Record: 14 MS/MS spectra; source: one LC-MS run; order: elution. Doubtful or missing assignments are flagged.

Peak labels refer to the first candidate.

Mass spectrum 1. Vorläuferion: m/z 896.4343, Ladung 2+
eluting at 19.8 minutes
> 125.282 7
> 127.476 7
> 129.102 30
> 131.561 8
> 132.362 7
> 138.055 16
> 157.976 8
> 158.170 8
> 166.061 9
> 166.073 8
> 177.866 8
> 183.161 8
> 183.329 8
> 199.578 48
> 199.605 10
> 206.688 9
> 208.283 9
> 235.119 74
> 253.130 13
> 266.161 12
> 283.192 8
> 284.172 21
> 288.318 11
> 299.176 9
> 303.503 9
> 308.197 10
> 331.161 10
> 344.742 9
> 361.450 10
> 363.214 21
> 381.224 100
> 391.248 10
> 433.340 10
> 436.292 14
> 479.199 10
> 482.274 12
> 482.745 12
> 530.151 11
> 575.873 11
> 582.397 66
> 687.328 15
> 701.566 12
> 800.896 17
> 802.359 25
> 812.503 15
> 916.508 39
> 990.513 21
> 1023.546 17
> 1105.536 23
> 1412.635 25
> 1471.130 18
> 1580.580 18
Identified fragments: {"y2": 284.172, "y3": 381.224, "y4": 482.274, "y9": 990.513, "y10": 1105.536, "b3": 331.161, "b6": 687.328, "b7": 802.359, "y1-H2O": 129.102, "y2-H2O": 266.161, "y3-H2O": 363.214}
Proposed sequence: KSDENIN[+0.9840]GHSNLTPHK
Conf.: 0.90
Other possibilities: none close
Explained intensity: 31%
Cleavages seen: 6 of 15
Observed mass: 1790.854 Da

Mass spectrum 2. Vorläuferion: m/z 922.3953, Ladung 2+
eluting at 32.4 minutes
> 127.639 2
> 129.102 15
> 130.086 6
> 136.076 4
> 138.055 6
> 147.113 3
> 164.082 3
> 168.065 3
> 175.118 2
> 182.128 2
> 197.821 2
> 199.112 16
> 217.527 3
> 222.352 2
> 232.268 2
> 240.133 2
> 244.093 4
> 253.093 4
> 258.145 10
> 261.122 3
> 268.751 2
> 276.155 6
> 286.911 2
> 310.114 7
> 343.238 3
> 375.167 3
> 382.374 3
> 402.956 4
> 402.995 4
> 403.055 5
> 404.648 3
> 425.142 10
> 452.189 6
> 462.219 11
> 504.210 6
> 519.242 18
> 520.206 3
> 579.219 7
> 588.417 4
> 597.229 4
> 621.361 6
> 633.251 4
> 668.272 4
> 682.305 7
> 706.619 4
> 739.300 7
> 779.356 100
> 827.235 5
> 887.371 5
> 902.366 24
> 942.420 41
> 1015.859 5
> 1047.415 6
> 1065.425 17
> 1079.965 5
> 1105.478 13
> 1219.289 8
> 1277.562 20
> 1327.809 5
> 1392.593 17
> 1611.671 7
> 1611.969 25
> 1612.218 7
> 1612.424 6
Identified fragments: {"y1": 147.113, "y2": 276.155, "y4": 462.219, "y5": 519.242, "y6": 682.305, "y7": 779.356, "y8": 942.420, "y9": 1105.478, "y11": 1277.562, "y12": 1392.593, "b5": 452.189, "b8": 739.300, "b9": 902.366, "b10": 1065.425, "y1-H2O": 129.102, "y1-NH3": 130.086, "y2-H2O": 258.145, "b10-H2O": 1047.415, "internal-AN[+0.9840]G": 244.093, "internal-HD": 253.093, "internal-YP": 261.122, "internal-N[+0.9840]GH": 310.114, "internal-PYGG": 375.167, "internal-N[+0.9840]GHD": 425.142, "internal-PYGGE": 504.210, "internal-PYGGEE": 633.251, "Y immonium": 136.076}
Proposed sequence: AAN[+0.9840]GHDTAYYPYGGEEK
Conf.: 0.90
Other possibilities: none close
Explained intensity: 67%
Cleavages seen: 10 of 16
Observed mass: 1842.776 Da

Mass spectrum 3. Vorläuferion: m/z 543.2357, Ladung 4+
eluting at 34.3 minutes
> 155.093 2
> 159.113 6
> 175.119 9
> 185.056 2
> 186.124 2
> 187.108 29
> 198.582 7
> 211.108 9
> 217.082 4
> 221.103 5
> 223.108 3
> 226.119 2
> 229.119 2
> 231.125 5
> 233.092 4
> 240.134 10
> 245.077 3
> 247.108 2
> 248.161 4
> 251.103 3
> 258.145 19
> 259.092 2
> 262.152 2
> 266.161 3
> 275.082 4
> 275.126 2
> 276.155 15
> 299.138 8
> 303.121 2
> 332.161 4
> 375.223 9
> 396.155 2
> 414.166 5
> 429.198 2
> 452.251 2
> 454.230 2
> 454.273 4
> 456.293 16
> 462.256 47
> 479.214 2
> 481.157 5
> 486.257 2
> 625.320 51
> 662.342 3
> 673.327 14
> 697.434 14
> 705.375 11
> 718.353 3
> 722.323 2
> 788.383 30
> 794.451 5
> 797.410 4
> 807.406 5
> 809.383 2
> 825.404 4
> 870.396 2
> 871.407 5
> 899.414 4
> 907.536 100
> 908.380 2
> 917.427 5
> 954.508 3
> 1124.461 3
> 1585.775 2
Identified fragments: {"y2": 276.155, "y3": 375.223, "y4": 462.256, "y5": 625.320, "y6": 788.383, "y7": 917.427, "b2": 266.161, "b5": 722.323, "b7": 908.380, "b9": 1124.461, "y2-H2O": 258.145, "y7-H2O": 899.414, "internal-YYS-H2O": 396.155, "internal-YYS": 414.166, "internal-YSVE": 479.214}
Proposed sequence: KHH[+57.0215]MMGETDEEYYSVEK
Conf.: 0.30
Other possibilities: [+57.0215]-KHHMMGETDEEYYSVEK 0.20; KHHM[+57.0215]MGETDEEYYSVEK 0.05
Same sequence; the site is what is uncertain.
Observed mass: 2168.914 Da

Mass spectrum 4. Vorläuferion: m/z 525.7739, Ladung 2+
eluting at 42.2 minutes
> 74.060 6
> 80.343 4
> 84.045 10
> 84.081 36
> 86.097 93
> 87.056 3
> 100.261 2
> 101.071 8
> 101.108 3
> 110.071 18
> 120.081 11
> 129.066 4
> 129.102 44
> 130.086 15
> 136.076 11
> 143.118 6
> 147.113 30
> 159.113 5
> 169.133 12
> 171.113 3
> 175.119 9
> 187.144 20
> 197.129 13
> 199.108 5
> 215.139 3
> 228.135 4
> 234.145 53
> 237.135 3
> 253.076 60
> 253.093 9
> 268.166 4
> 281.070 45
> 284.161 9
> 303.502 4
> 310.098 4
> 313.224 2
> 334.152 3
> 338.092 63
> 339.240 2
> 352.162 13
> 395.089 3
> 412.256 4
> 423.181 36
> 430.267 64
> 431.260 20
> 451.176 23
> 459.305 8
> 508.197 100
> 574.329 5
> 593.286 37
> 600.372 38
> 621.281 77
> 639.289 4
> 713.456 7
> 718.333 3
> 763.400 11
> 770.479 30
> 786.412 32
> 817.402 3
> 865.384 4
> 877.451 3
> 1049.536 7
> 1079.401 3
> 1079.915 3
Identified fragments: {"y1": 147.113, "y2": 234.145, "y4": 430.267, "y6": 600.372, "y7": 713.456, "y8": 770.479, "b2": 281.070, "b3": 338.092, "b4": 451.176, "b5": 508.197, "b6": 621.281, "b7": 718.333, "b8": 817.402, "y1-H2O": 129.102, "y1-NH3": 130.086, "y4-H2O": 412.256, "a2": 253.076, "a3": 310.098, "a4": 423.181, "a6": 593.286, "internal-GL-CO": 143.118, "internal-PV-CO": 169.133, "internal-GL": 171.113, "internal-PV": 197.129, "internal-GLG": 228.135, "internal-GLP": 268.166, "internal-PVS": 284.161, "K-NH3 immonium": 84.081, "L/I immonium": 86.097, "K immonium": 101.108, "H immonium": 110.071}
Proposed sequence: C[+39.9949]HGLGLPVSK
Conf.: 0.75
Other possibilities: none close
Observed mass: 1049.533 Da

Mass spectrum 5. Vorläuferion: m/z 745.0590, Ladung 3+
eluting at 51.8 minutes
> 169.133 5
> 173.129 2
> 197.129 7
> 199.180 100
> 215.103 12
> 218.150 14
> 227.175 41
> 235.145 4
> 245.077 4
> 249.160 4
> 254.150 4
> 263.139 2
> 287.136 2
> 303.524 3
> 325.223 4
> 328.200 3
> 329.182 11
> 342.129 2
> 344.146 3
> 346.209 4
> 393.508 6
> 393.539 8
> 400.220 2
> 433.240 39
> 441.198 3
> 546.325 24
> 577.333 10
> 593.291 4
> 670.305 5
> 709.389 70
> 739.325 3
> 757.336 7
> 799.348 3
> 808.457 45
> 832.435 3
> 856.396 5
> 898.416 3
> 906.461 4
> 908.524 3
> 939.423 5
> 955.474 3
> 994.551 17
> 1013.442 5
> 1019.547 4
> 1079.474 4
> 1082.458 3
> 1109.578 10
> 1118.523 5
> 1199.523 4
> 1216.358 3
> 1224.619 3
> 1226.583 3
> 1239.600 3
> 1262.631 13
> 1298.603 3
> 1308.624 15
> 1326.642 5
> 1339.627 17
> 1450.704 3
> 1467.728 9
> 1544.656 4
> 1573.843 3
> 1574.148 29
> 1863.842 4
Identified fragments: {"y2": 218.150, "y3": 346.209, "y4": 433.240, "y5": 546.325, "y6": 709.389, "y7": 808.457, "y9": 994.551, "y10": 1109.578, "y11": 1224.619, "y12": 1339.627, "y13": 1467.728, "y15++": 832.435, "b2": 227.175, "b11": 1239.600, "b12": 1326.642, "y3-H2O": 328.200, "y3-NH3": 329.182, "y13-NH3": 1450.704, "b12-H2O": 1308.624, "a2": 199.180, "internal-PV-CO": 169.133, "internal-PV": 197.129, "internal-VD": 215.103, "internal-VY-CO": 235.145, "internal-DE": 245.077, "internal-VY": 263.139, "internal-SQA": 287.136, "internal-PVK": 325.223, "internal-DEP": 342.129, "internal-VDE": 344.146, "internal-LSQA": 400.220, "internal-VDEP": 441.198, "internal-PVKDDN[+0.9840]": 670.305}
Proposed sequence: LIVDEPVKDDN[+0.9840]SVVYLSQAK
Conf.: 0.99
Other possibilities: none close
Explained intensity: 75%
Cleavages seen: 14 of 19
Observed mass: 2232.155 Da

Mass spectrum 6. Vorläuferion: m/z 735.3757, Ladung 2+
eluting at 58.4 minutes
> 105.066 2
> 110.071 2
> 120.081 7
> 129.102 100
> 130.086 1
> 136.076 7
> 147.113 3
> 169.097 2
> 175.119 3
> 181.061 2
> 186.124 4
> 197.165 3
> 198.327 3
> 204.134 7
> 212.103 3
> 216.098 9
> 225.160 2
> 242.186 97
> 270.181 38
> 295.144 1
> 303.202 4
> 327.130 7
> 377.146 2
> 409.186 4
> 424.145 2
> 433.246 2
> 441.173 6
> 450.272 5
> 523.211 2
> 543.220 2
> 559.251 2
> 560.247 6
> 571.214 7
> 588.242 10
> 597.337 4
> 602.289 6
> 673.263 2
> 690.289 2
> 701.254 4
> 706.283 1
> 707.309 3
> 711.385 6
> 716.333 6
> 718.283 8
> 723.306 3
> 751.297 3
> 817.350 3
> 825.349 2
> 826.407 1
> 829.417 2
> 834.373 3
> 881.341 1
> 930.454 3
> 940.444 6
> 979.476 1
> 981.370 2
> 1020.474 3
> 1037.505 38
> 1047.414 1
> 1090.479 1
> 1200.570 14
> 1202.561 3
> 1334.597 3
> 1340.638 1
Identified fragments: {"y1": 147.113, "y2": 204.134, "y3": 303.202, "y4": 450.272, "y5": 597.337, "y6": 711.385, "y7": 826.407, "y8": 940.444, "y9": 1037.505, "y10": 1200.570, "b2": 270.181, "b3": 433.246, "b8": 1020.474, "y1-NH3": 130.086, "y2-H2O": 186.124, "a1": 129.102, "a2": 242.186, "internal-PN": 212.103, "internal-FF": 295.144, "internal-PND": 327.130, "internal-DNF": 377.146, "internal-NFF": 409.186, "internal-PNDN": 441.173, "internal-PNDNF": 588.242, "F immonium": 120.081, "Y immonium": 136.076}
Proposed sequence: [+57.0215]-VLYPNDNFFVGK
Conf.: 0.70
Other possibilities: none close
Observed mass: 1468.737 Da

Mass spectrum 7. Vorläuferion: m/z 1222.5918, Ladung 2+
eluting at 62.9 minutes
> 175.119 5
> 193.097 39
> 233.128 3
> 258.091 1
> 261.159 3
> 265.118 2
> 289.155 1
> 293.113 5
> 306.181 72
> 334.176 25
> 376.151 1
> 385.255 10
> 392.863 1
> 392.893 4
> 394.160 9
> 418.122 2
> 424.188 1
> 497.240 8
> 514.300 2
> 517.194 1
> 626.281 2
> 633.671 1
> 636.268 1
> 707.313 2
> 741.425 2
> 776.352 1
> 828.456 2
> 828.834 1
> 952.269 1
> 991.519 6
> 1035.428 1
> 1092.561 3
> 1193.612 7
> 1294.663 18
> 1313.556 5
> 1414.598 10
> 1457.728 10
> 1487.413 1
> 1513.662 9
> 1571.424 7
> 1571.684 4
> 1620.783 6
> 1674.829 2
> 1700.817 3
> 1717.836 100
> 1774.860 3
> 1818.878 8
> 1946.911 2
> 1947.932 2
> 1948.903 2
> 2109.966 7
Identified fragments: {"y1": 175.119, "y3": 385.255, "y4": 514.300, "y6": 741.425, "y7": 828.456, "y8": 991.519, "y9": 1092.561, "y10": 1193.612, "y11": 1294.663, "y12": 1457.728, "y13": 1620.783, "y14": 1717.836, "y15": 1818.878, "y16": 1947.932, "b2": 334.176, "b3": 497.240, "b4": 626.281, "y14-NH3": 1700.817, "a1": 193.097, "a2": 306.181, "internal-YT": 265.118, "internal-YE": 293.113, "internal-YET-H2O": 376.151, "internal-YET": 394.160, "internal-PYY": 424.188}
Proposed sequence: [+57.0215]-YIYETPYYTTTYSNIEPIR
Conf.: 0.70
Other possibilities: none close
Observed mass: 2443.169 Da

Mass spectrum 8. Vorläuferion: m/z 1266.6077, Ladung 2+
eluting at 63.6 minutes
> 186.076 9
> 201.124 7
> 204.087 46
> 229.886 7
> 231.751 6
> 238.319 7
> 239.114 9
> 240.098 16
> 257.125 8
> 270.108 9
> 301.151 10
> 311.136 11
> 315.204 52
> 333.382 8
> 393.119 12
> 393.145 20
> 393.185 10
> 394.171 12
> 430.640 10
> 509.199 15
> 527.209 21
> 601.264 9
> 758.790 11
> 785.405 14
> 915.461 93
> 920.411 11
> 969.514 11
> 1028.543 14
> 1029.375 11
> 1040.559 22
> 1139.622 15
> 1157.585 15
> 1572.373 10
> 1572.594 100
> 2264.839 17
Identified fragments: {"y9": 920.411, "b3": 301.151, "b7": 785.405, "b9": 969.514, "b10": 1040.559, "b11": 1139.622}
Proposed sequence: N[+0.9840]GKIEIEAIAVQEESGSQGNESLE
Conf.: 0.85
Other possibilities: none close
Explained intensity: 13%
Cleavages seen: 6 of 23
Observed mass: 2531.201 Da

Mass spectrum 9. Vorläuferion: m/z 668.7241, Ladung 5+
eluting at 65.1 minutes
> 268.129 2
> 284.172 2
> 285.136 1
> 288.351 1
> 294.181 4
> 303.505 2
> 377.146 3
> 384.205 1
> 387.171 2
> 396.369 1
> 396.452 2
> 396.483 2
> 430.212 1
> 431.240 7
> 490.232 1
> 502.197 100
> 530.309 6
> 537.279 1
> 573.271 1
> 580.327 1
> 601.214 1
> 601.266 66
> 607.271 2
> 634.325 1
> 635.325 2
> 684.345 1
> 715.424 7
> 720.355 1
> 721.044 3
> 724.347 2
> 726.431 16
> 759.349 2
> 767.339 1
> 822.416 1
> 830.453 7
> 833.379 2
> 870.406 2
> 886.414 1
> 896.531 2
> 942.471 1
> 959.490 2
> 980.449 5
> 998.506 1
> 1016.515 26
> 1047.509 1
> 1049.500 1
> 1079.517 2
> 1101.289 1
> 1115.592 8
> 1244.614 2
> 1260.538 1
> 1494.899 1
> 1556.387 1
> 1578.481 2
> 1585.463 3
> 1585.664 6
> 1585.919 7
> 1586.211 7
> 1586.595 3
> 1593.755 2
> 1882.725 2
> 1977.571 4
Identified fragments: {"y2": 294.181, "y3": 431.240, "y4": 530.309, "y6": 715.424, "y7": 830.453, "y8": 959.490, "y9": 1016.515, "y10": 1115.592, "y14": 1593.755, "b4": 387.171, "b5": 502.197, "b6": 601.266, "y8-NH3": 942.471, "y9-H2O": 998.506, "b8-H2O": 767.339, "a6": 573.271, "internal-HF": 285.136, "internal-NDF": 377.146, "internal-VHF": 384.205, "internal-NDFL": 490.232}
Proposed sequence: M[+15.9949]GS[-18.0106]LDVPSTGSVNDFLKDAYEVGEDGKVHFK
Conf.: 0.25
Other possibilities: M[+15.9949]GSLD[-18.0106]VPSTGSVNDFLKDAYEVGEDGKVHFK 0.15
Same sequence; the site is what is uncertain.
Observed mass: 3338.584 Da

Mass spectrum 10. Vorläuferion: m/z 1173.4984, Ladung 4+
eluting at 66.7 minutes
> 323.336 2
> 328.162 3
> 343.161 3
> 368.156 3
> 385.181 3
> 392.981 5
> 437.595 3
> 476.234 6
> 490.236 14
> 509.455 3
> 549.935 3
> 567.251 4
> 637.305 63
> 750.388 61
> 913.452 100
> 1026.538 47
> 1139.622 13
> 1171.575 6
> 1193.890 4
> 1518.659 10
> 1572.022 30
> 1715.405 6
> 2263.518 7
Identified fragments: {"y4": 490.236, "y5": 637.305, "y6": 750.388, "y7": 913.452, "y8": 1026.538, "y9": 1139.622, "b5-H2O": 567.251, "internal-AQQ": 328.162, "internal-QQQ": 385.181}
Proposed sequence: EAQQQQYQDGINRIDEDNDDHDDGYDDDNELLYLFNSNR with an M+1 precursor
Conf.: 0.30
Other possibilities: EAQQQQYQDGIN[+0.9840]RIDEDNDDHDDGYDDDNELLYLFNSNR 0.10; EAQQQQYQDGINRIDEDN[+0.9840]DDHDDGYDDDNELLYLFNSNR 0.10; EAQQQQYQDGINRIDEDNDDHDDGYDDDN[+0.9840]ELLYLFNSNR 0.05
The 1 Da shift has two readings: isotope or deamidation.
Observed mass: 4689.964 Da (M+1 peak)

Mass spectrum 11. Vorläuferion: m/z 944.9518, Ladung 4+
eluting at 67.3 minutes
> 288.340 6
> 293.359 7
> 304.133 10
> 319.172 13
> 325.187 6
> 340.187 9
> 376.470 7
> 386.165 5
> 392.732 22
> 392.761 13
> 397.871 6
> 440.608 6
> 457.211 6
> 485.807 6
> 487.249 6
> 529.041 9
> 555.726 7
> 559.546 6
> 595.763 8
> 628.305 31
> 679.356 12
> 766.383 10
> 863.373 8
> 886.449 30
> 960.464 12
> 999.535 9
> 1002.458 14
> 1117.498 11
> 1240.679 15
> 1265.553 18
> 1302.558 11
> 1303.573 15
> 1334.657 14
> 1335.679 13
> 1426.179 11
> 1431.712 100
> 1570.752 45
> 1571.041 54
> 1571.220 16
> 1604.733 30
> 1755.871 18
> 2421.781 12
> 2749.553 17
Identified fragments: {"y6": 679.356, "y7": 766.383, "y9": 960.464, "y13": 1334.657, "y14": 1431.712, "b3": 304.133, "internal-IPN": 325.187}
Proposed sequence: MATSSGAIMMNDC[+57.0215]SVHTLIPNIPFGGIGHSGIGNYR with an M+1 precursor
Conf.: 0.55
Other possibilities: none close
Observed mass: 3775.778 Da (M+1 peak)

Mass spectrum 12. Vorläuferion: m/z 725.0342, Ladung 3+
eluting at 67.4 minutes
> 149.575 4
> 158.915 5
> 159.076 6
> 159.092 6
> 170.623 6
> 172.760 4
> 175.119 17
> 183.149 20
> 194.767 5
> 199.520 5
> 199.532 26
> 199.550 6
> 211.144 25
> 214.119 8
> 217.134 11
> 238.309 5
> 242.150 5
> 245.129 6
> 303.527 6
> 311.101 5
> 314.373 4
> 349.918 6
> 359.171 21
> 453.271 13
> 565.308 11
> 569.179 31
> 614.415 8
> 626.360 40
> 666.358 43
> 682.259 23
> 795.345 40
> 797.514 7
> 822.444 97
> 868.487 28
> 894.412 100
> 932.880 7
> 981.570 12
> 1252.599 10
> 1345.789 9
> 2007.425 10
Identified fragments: {"y1": 175.119, "y5": 565.308, "y6": 666.358, "y8": 822.444, "b5": 569.179, "b6": 682.259, "b7": 795.345, "b8": 894.412, "internal-TG": 159.076, "internal-NV": 214.119, "internal-PF-CO": 217.134, "internal-PF": 245.129, "internal-PFN": 359.171}
Proposed sequence: C[+57.0215]SSN[-17.0265]HIIVPFNVGVTGYVAR
Conf.: 0.35
Other possibilities: none close
Observed mass: 2172.081 Da

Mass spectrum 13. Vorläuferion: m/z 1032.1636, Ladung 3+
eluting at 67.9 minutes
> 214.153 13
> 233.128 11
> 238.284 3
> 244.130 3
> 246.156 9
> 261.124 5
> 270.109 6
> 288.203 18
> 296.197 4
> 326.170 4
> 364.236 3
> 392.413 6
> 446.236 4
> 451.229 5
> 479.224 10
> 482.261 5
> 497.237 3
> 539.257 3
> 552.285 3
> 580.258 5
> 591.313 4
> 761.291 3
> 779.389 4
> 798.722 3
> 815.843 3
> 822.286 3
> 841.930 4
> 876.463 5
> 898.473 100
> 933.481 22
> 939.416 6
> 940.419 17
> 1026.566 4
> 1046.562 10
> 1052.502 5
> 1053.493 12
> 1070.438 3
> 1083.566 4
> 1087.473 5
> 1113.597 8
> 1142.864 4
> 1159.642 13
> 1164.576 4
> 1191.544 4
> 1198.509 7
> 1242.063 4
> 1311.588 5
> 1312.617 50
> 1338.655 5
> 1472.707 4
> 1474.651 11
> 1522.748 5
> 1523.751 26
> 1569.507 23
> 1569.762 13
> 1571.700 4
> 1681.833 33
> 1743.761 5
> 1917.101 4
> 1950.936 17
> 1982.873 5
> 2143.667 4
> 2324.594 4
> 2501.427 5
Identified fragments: {"y5": 591.313, "y7": 779.389, "y8": 939.416, "y9": 1052.502, "y11": 1312.617, "y13": 1522.748, "b14": 1571.700, "y17-NH3": 1982.873, "y8 M+1": 940.419, "y13 M+1": 1523.751}
Proposed sequence: IDGLHTWGTISC[+57.0215]TEPLPYIC[+57.0215]STEISSR with an M+1 precursor
Conf.: 0.60
Other possibilities: none close
Observed mass: 3093.469 Da (M+1 peak)

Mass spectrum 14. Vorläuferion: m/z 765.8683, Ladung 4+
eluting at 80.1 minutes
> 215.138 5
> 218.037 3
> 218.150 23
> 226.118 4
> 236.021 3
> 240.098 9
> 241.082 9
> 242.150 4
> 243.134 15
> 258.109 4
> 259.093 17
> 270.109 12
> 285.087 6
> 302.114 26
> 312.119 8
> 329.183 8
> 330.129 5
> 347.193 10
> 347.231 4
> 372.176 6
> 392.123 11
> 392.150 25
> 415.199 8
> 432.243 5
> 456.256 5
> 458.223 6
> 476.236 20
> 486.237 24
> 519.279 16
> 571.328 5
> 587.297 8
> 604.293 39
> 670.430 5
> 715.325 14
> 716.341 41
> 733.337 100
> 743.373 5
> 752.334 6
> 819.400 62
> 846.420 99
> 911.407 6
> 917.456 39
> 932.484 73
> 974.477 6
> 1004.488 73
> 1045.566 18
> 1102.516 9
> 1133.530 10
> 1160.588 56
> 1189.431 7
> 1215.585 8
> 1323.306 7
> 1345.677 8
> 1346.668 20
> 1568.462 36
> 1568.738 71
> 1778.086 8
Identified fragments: {"y2": 218.150, "y3": 347.193, "y4": 476.236, "y5": 604.293, "y6": 733.337, "y7": 846.420, "y8": 917.456, "y9": 1004.488, "y10": 1133.530, "b3": 456.256, "b4": 587.297, "b5": 716.341, "b8": 1102.516, "b12++": 743.373, "y3-H2O": 329.183, "y4-H2O": 458.223, "y6-H2O": 715.325, "y7-NH3++": 415.199, "internal-LE-CO": 215.138, "internal-EQ-H2O": 240.098, "internal-EE-H2O": 241.082, "internal-LQ": 242.150, "internal-LE": 243.134, "internal-EQ": 258.109, "internal-EE": 259.093, "internal-EEA-H2O": 312.119, "internal-EEA": 330.129, "internal-EEL": 372.176}
Proposed sequence: [+57.0215]-RLEMEKEELQAALEEAESALEQEEAK
Conf.: 0.40
Other possibilities: none close
Observed mass: 3059.444 Da

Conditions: In terms of species, the sample is from Schistosoma mansoni. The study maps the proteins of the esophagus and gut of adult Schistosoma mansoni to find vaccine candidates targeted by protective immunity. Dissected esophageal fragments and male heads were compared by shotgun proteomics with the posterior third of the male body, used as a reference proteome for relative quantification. Conditions of this sample: material: esophageal fragment; time: adult, 45 days after mouse infection. For digestion, trypsin was used.